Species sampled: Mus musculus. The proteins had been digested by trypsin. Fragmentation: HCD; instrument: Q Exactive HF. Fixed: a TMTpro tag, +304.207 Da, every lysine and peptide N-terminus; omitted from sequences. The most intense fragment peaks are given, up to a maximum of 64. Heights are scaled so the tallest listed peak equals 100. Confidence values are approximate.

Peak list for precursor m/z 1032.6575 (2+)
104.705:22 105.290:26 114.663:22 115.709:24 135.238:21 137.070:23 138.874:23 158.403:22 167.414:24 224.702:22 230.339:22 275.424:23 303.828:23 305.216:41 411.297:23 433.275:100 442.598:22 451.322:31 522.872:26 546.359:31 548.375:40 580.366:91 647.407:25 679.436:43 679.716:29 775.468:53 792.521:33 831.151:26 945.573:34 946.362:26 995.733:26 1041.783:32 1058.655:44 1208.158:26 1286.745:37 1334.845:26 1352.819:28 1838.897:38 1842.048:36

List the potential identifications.
QLTQLGLLTLVEK [confident, 99%]

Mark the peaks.
451.322 y1 | 580.366 y2 | 679.436 y3 | 792.521 y4 | 433.275 b1 | 546.359 b2 | 647.407 b3 | 775.468 b4 | 945.573 b6 | 1058.655 b7 | 305.216 cleaved tag

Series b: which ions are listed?
b1, b2, b3, b4, b6 and b7.

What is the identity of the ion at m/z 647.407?
For m/z 647.407, the assignment is b3: the first 3 residues (QLT), charge 1+.